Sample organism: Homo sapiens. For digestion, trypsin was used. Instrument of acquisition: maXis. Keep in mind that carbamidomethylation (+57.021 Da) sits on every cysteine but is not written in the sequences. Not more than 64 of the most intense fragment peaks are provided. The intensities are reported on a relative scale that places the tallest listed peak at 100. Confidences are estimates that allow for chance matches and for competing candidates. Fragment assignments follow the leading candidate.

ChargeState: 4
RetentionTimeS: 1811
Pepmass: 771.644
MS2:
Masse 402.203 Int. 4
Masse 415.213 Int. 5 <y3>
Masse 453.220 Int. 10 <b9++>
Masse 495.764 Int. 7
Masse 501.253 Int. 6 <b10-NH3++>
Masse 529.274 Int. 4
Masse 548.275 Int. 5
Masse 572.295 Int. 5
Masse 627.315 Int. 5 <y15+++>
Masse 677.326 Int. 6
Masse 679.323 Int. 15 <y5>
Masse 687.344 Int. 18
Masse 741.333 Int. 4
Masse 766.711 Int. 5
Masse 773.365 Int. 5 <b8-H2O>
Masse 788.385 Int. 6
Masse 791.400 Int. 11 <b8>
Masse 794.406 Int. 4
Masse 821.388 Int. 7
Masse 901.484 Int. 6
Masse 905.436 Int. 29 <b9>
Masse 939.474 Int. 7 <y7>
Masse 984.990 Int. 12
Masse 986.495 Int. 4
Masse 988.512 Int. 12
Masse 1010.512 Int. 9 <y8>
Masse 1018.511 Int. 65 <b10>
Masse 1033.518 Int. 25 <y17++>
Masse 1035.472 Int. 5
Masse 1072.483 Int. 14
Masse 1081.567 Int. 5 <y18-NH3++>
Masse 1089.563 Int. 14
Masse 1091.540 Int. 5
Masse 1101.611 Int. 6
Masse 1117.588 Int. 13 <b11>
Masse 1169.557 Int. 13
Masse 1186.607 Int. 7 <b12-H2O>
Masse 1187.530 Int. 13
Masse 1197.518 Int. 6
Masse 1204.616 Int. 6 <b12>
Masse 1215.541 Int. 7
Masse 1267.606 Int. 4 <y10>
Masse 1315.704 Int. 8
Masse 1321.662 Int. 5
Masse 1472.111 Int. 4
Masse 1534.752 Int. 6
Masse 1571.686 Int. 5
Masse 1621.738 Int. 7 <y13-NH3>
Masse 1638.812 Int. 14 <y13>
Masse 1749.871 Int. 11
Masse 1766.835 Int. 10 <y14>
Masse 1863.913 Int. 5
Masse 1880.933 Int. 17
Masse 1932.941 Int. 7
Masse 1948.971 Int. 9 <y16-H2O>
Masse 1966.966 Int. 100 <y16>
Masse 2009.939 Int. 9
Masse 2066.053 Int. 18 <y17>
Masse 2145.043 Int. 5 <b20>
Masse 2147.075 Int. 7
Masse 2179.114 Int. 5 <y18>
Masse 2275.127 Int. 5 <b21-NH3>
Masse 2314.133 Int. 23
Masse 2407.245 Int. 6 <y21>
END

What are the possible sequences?
KACIGFGGNLVSIQNEKEQAFLTYHMK [99%]

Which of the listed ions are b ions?
b8, b9, b10, b11, b12 and b20.

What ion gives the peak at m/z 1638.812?
At m/z 1638.812 the ion is y13, which denotes the last 13 residues (NEKEQAFLTYHMK), charge 1+.

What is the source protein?
Macrophage mannose receptor 1 (MRC1, P22897), residues 975 to 1001.